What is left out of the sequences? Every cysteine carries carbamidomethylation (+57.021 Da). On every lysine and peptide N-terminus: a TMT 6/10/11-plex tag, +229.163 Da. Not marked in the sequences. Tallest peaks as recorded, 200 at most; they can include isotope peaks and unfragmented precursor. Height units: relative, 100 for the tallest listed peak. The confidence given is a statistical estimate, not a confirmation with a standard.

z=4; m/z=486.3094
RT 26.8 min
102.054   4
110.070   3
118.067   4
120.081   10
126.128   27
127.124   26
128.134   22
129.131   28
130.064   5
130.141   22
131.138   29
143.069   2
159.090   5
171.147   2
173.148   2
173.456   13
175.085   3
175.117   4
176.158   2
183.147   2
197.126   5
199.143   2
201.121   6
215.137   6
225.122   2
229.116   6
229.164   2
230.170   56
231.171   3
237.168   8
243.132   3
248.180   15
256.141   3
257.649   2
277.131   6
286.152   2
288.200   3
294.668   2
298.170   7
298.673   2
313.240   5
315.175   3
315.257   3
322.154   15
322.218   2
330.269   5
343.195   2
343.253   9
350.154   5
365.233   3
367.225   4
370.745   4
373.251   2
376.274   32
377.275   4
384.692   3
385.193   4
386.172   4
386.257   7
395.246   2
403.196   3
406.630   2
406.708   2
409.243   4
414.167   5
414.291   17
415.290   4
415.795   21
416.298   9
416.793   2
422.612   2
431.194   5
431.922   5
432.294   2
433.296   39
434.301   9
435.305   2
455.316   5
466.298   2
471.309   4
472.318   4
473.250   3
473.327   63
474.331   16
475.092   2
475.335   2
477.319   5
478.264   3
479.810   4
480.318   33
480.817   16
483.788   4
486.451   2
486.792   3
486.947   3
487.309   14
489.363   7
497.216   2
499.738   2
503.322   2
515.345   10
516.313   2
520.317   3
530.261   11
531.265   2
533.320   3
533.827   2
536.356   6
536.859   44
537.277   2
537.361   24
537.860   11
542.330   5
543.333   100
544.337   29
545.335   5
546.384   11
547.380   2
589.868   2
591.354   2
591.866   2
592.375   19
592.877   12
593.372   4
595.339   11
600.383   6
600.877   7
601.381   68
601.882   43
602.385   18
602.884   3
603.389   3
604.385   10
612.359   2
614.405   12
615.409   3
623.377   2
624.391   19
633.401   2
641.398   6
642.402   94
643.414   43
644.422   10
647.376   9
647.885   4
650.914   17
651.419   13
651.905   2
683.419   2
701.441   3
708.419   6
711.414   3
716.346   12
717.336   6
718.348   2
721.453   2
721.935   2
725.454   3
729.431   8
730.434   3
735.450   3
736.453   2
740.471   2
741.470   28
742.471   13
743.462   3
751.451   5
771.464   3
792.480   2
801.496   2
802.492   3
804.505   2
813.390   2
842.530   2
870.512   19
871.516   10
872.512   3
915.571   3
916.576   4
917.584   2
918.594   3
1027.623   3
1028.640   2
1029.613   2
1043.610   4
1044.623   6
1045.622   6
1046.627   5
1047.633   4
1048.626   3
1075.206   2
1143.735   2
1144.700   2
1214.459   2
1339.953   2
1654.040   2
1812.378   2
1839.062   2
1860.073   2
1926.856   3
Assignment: IAEVVELEKPK - confident
PTMs: only the fixed ones | Monoisotopic mass: 1941.2119 Da | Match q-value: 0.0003 | Neutral mass: 1941.208 Da | Residues the ladder does not order: none
Ions assigned:
immonium E 102.054
reporter 126.128
reporter 127.124
reporter 128.134
reporter 129.131
reporter 130.141
reporter 131.138
int VV-CO 171.147
int VV 199.143
int EV-CO 201.121
int EL-CO 215.137
int EL-H2O 225.122
int EV 229.116
tag ion 230.170
tag ion iso1 231.171
y2 2+ 237.168
int EL 243.132
a1 315.257
b1 343.253
y1 376.274
y1 iso1 377.275
b2 414.291
y3 2+ 415.795
y3 2+ iso1 416.298
y2-H2O 455.316
y4-H2O 2+ 471.309
y2 473.327
y2 iso1 474.331
y2 iso2 475.335
y4 2+ 480.318
y4 2+ iso1 480.817
int EK 487.309
y5 2+ 536.859
y5 2+ iso1 537.361
y5 2+ iso2 537.860
b3 543.333
b3 iso1 544.337
y6-H2O 2+ 592.375
y6-H2O 2+ iso1 592.877
y6 2+ 601.381
y6 2+ iso1 601.882
y6 2+ iso2 602.385
y6 2+ iso3 602.884
a4 614.405
a4 iso1 615.409
b4-H2O 624.391
b4 642.402
y7 2+ 650.914
y7 2+ iso1 651.419
int ELEK 729.431
int ELEK iso1 730.434
b9 2+ 735.450
b5 741.470
b5 iso1 742.471
b6 870.512
b6 iso1 871.516
b6 iso2 872.512
Probable second peptide in the scan: HVELFDLK, charge 3, m/z 486.96; its peaks: b2 466.298, b3 595.339, y3 604.385, b4 708.419, y4 751.451

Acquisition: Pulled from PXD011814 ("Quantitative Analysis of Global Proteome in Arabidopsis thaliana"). The analysed material came from Arabidopsis thaliana. The proteins were cleaved with trypsin. Peptides were fragmented with HCD and the spectra were recorded on Q Exactive.